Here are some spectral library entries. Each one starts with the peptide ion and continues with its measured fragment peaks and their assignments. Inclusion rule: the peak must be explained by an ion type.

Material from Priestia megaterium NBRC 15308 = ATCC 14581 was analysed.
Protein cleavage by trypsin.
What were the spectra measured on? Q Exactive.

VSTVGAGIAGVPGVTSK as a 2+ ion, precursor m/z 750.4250
```text
    129.102,222 y1-18
    130.086,45 y1-17
    147.113,95 y1
    169.097,13 b2-18
    187.108,21 b2
    216.135,21 y2-18
    228.135,40 int VGA
    234.145,42 y2
    240.133,94 int TVG-18
    242.151,28 int AGI
    254.149,109 int GVP
    258.143,70 int TVG
    270.145,273 b3-18
    335.192,192 y3
    353.218,39 int VPGV
    355.197,75 int PGVT
    442.231,33 int PGVTS
    474.255,90 y5-17
    570.322,107 y6-18
    588.335,999 y6
    744.419,38 y8
    815.462,41 y9
    1113.626,32 y13
```
How sure: almost certain

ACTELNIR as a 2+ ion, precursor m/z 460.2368
```text
    74.061,481 T immonium
    84.045,435 E-18 immonium
    86.097,999 L/I immonium
    87.056,26 N immonium
    102.055,176 E immonium
    112.087,25 R-17 immonium
    147.059,990 a2
    175.053,346 b2
    175.119,331 y1
    258.091,43 b3-18
    271.176,43 y2-17
    276.101,38 b3
    288.202,116 y2
    364.207,26 y6-18(2+)
    385.220,69 y3-17
    402.245,341 y3
    498.303,26 y4-17
    515.329,583 y4
    626.363,48 y5-18
    644.369,123 y5
```
How sure: almost certain

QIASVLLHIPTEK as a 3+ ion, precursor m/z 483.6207
```text
    101.071,52 a1
    102.055,75 E immonium
    110.072,871 H immonium
    129.102,571 y1-18
    130.086,340 y1-17
    131.081,109 int AS-28
    141.065,43 int AS-18
    147.113,317 y1
    159.077,94 int AS
    159.112,109 int SV-28
    187.108,161 int SV
    199.179,101 int LL-28
    214.154,174 a2
    223.155,247 int LH-28
    227.175,41 int LL
    251.149,384 int LH
    258.145,269 y2-18
    276.155,93 y2
    296.161,60 b3-17
    300.191,76 int SVL
    310.139,127 int PTE-18
    328.151,114 int PTE
    362.702,180 y6(2+)
    364.235,219 int LLH
    377.199,100 y3
    382.210,38 b4-18
    422.757,135 b8-18(2+)
    456.247,243 y4-18
    474.255,999 y4
    477.320,55 int LLHI
    481.276,181 b5-18
    587.340,113 y5
    594.361,324 b6-18
    707.445,149 b7-18
    724.397,134 y6
    837.481,101 y7
```
How sure: almost certain

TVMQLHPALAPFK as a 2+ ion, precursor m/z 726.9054
```text
    101.071,118 Q immonium
    104.053,321 M immonium
    110.072,325 H immonium
    120.081,139 F immonium
    129.102,570 y1-18
    130.086,283 y1-17
    141.102,51 int PA-28
    147.113,379 y1
    169.097,162 int PA
    173.128,896 a2
    201.123,452 b2
    217.134,309 int PF-28
    223.155,45 int LH-28
    235.119,114 int HP
    242.150,47 int QL
    245.128,211 int PF
    251.150,72 int LH
    260.106,483 int MQ
    276.171,71 y2-18
    282.181,144 int PAL
    294.181,210 y2
    332.163,83 b3
    353.218,134 int PALA
    359.176,50 int VMQ
    372.228,23 y7(2+)
    373.226,63 y3-18
    391.233,999 y3
    419.240,40 int LHPA
    432.241,25 y8-17(2+)
    460.221,35 b4
    462.272,263 y4
    555.298,60 b5-18
    573.305,69 b5
    575.355,118 y5
    597.335,22 int PALAPF
    646.388,111 y6
    682.367,93 a6
    692.348,115 b6-18
    710.358,73 b6
    743.444,690 y7
    850.462,23 a8
    878.452,48 b8
    880.497,40 y8
    991.529,45 b9
    993.574,49 y9
    1062.568,61 b10
    1252.678,25 y11
```
How sure: almost certain